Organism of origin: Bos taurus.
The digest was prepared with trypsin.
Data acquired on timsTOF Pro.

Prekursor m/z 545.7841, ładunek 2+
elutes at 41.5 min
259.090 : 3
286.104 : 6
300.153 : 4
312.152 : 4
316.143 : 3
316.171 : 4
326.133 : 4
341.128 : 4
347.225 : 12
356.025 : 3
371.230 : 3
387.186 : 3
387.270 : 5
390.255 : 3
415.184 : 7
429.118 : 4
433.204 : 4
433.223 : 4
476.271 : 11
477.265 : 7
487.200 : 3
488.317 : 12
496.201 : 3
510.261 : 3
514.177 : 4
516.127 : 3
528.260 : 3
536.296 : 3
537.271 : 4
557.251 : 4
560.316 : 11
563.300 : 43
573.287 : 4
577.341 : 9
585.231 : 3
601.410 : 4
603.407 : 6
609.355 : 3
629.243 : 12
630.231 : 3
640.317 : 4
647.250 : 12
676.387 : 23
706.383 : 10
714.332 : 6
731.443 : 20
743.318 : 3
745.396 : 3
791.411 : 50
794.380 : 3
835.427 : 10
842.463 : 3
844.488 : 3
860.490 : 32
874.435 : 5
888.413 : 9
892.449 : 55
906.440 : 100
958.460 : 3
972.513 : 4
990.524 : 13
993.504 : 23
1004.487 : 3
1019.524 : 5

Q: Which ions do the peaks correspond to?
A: {"347.225": "y3", "476.271": "y4", "563.300": "y5", "676.387": "y6", "791.411": "y7", "906.440": "y8", "1019.524": "y9", "510.261": "y9²⁺", "300.153": "b3", "415.184": "b4", "528.260": "b5", "387.186": "a4", "537.271": "precursor-NH3²⁺"}

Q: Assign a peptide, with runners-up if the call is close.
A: ALDDISESIK
Est. probability: 0.99